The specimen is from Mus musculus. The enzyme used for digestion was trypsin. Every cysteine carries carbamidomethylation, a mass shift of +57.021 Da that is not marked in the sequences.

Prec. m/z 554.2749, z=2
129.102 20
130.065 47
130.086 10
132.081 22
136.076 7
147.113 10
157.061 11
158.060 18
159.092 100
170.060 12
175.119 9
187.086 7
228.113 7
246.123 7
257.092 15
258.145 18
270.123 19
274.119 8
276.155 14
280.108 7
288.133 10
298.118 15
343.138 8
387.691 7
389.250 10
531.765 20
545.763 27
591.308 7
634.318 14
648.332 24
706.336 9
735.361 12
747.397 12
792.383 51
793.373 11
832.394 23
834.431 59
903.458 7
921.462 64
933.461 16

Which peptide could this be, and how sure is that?
WSSLSRDEK - confident, 99%

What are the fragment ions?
{"129.102": "y1-H2O", "130.086": "y1-NH3", "147.113": "y1", "159.092": "immonium W", "246.123": "a2", "258.145": "y2-H2O", "274.119": "b2", "276.155": "y2", "343.138": "b3-H2O", "545.763": "parent-NH3++", "634.318": "y5", "747.397": "y6", "832.394": "b7", "834.431": "y7", "903.458": "y8-H2O", "921.462": "y8"}

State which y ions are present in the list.
y1, y2, y5, y6, y7 and y8.

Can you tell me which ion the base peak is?
That's immonium W at m/z 159.092, in other words the immonium ion of tryptophan.

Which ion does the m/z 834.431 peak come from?
The identity of the m/z 834.431 peak is y7: the last 7 residues (SLSRDEK), charge 1+.

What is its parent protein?
Cytochrome c oxidase subunit 4 isoform 1, mitochondrial (Cox4i1, P19783), residues 70 to 78.